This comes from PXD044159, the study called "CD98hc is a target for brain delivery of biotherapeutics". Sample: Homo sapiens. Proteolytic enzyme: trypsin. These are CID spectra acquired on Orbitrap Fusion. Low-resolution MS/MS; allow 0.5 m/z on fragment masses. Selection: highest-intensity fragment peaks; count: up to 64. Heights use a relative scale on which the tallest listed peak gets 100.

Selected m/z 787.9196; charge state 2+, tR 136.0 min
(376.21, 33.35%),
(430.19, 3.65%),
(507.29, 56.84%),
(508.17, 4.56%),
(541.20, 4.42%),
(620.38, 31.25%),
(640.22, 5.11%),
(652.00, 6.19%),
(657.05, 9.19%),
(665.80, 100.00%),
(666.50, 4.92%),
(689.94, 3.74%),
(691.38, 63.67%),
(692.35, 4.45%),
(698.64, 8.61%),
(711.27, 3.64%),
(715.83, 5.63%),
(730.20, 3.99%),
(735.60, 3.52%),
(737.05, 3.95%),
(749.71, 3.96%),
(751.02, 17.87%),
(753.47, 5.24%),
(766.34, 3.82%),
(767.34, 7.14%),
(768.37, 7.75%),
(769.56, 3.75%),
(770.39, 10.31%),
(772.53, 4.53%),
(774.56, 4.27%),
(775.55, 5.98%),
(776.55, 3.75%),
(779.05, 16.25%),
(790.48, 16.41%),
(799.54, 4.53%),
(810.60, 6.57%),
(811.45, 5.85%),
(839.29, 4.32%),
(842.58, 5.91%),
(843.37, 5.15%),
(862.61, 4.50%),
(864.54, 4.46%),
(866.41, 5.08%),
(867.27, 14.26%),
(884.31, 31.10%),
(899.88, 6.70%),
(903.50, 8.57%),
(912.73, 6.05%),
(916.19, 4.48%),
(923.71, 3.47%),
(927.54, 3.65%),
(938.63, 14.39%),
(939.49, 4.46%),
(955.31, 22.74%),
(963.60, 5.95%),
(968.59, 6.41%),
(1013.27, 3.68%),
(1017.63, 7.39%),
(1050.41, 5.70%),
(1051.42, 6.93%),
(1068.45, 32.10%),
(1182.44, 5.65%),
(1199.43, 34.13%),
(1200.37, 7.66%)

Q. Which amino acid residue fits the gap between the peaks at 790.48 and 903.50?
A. Between the peaks lies a gap of 113.02, matching leucine or isoleucine (L/I), for which the residue mass is 113.08.

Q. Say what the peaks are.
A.
y1: 376.21
y2: 507.29
y3: 620.38
y4: 691.38
y5: 790.48
y6: 903.50
y7: 1017.63
y10++: 665.80
b8: 884.31
b9: 955.31
b10: 1068.45
b11: 1199.43
y5-H2O: 772.53
y10-H2O++: 657.05
b7-H2O: 767.34
b8-H2O: 866.41
b8-NH3: 867.27
b10-H2O: 1050.41
b10-NH3: 1051.42
b11-NH3: 1182.44
precursor-H2O++: 779.05
y2 M+1: 508.17
y4 M+1: 692.35
b11 M+1: 1200.37

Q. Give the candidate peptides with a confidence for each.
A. DEPDTNLVALMK(tmt) (very strong)

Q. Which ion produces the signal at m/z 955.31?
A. For m/z 955.31, the assignment is b9: the first 9 residues (DEPDTNLVA), charge 1+.

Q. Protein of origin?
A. Activator of 90 kDa heat shock protein ATPase homolog 1 (AHSA1, O95433), residues 126 to 137.

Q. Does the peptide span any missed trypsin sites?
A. There are none.

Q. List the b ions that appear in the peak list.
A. b8, b9, b10 and b11.